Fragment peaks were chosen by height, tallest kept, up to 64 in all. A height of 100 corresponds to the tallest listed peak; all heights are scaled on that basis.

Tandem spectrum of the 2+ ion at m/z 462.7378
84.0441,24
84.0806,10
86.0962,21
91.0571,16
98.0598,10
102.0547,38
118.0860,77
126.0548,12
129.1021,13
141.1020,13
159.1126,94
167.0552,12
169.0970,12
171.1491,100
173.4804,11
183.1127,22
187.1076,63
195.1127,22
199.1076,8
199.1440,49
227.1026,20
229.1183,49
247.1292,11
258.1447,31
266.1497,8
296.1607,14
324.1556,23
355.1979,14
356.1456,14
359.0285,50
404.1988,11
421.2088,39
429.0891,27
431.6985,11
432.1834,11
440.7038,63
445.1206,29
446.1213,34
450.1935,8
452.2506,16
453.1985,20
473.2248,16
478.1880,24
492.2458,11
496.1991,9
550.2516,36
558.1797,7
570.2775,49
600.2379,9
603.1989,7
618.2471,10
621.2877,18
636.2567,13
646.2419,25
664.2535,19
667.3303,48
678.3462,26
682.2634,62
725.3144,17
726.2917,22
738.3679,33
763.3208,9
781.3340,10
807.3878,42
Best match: SVAPPPEEV (firm, 99%)
Precursor error: +1.1 ppm | Source protein: Migration and invasion enhancer 1 (MIEN1, Q9BRT3) | Order taken from the database: S1-V2, P6-E7
Ions assigned:
118.0860 → y1
247.1292 → y2
473.2248 → y4
570.2775 → y5
667.3303 → y6
738.3679 → y7
187.1076 → b2
258.1447 → b3
355.1979 → b4
452.2506 → b5
678.3462 → b7
807.3878 → b8
229.1183 → y2-H2O
169.0970 → b2-H2O
159.1126 → a2
266.1497 → int APP
324.1556 → int PPE
356.1456 → int PEE
421.2088 → int PPPE
453.1985 → int PPEE
550.2516 → int PPPEE
84.0441 → E-H2O immonium
102.0547 → E immonium

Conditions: Species: Homo sapiens. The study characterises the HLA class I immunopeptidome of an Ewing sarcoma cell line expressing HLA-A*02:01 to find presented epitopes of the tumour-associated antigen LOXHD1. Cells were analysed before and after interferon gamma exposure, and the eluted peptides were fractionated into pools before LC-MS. Recorded for this sample: run type: fraction series; strain: SK-N-MC expressing HLA-A*02:01; material: cells; health: Ewing sarcoma; treatment: interferon gamma; dose: 100 IU/mL; time: 24 h; extract: HLA class I peptides (bb7.2 immunoprecipitation); fraction: 1. Keep in mind that nobody digested this sample with a protease before measuring it. Instrument used: Orbitrap Fusion. Fragmentation used: HCD.